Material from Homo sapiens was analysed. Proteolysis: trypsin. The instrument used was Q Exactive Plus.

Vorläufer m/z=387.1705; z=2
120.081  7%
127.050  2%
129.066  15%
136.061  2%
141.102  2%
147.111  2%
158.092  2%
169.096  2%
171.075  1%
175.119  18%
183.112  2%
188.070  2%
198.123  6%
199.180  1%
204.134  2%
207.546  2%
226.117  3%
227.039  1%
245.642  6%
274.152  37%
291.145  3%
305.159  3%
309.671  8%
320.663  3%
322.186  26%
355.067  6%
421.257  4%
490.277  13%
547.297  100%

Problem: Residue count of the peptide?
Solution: Number of residues: 7.

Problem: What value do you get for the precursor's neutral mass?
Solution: 772.326 Da, calculated as (m/z − 1.00728) × 2.

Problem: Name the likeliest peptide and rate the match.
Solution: GAGS[+79.9663]VFR
Chance of being right: 0.99

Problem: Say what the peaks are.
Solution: 120.081 (imm(F)) | 129.066 (b2) | 158.092 (a3) | 175.119 (y1) | 245.642 (y4-98(2+)) | 274.152 (y5-98(2+)) | 305.159 (y2-17) | 309.671 (y6-98(2+)) | 322.186 (y2) | 421.257 (y3) | 490.277 (y4-98) | 547.297 (y5-98)

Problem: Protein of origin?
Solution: Large ribosomal subunit protein uL2 (RPL8, P62917), residues 11 to 17.